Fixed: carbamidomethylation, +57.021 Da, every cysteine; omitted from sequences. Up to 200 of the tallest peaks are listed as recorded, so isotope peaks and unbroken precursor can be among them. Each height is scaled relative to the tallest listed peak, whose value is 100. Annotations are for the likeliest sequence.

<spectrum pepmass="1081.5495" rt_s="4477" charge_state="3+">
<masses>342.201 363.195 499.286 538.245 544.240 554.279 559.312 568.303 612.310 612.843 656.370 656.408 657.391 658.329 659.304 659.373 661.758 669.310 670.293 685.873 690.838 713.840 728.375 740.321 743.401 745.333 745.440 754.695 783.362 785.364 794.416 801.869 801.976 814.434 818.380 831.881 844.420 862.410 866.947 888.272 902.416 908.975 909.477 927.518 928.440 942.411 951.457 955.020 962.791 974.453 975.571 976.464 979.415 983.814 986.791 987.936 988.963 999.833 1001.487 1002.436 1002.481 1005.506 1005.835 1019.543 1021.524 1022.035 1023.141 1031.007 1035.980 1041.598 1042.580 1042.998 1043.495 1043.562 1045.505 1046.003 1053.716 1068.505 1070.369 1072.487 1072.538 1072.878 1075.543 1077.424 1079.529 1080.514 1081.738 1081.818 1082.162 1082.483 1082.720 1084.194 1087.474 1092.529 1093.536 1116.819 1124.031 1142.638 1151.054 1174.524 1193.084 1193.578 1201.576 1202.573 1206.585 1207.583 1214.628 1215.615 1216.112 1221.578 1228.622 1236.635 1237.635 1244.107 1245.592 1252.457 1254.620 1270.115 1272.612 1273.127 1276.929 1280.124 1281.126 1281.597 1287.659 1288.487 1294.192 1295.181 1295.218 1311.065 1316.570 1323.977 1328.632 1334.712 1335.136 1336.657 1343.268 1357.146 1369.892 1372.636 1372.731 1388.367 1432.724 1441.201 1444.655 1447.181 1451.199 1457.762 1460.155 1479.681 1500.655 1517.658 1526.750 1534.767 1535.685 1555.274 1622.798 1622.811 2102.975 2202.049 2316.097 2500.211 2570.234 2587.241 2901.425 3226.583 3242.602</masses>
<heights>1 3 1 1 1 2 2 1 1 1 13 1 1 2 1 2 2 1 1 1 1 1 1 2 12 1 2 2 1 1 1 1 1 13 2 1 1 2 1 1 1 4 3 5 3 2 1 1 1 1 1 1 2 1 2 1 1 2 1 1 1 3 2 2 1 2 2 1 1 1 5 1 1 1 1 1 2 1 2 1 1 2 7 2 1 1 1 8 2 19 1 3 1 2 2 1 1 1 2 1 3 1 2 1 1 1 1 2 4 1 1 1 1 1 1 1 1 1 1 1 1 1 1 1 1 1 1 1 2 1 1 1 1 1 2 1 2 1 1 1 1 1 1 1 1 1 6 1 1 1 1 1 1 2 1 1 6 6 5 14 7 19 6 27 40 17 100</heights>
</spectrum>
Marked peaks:
p	3242.60
y26	2901.43
b23	2587.24
b22	2500.21
b19	2202.05
y6	656.37
y8	814.43
y7	743.40
b20	2316.10
p-H2O 3+	1075.54
y26 2+	1451.20
b23-NH3	2570.23
b14	1622.81
b18	2102.98
y9	927.52
y17 2+	908.98
b16-NH3 2+	928.44
y17 2+ isotope	909.48
y3	363.20
y27 3+	1005.51
b5	554.28
y5	559.31
y19 2+ isotope	1022.04
b28 2+	1534.77
b10	1201.58
y27 3+ isotope	1005.84
b19-H2O 2+	1092.53
y12-NH3 2+	612.84
b17 2+	1001.49
b9	1072.54
b11-NH3	1281.60
y13 2+	685.87
b3	342.20
b18-H2O 2+	1043.00
b10 isotope	1202.57
y24-NH3 2+	1336.66
b6	669.31
b18-H2O 2+ isotope	1043.50
b21-NH3 2+	1206.59
b12 2+	713.84
y19 2+	1021.52
y23 2+	1287.66
y14	1457.76
Plausible peptides:
- VEIPDDFKQEPQPVYSETVNLASPPVSTR, 0.99
Formula: C144H224N36O49
Monoisotopic mass: 3241.6143 Da
Share of listed intensity explained: 61%
Cleavages seen: 20 of 28
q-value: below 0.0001
Residues the ladder does not order: V1-E2, P4-D5, F7-Q9, P11-Q12, P13-V14, P25-V26, S27-T28

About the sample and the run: Proteins were digested with trypsin. Recorded on timsTOF Pro.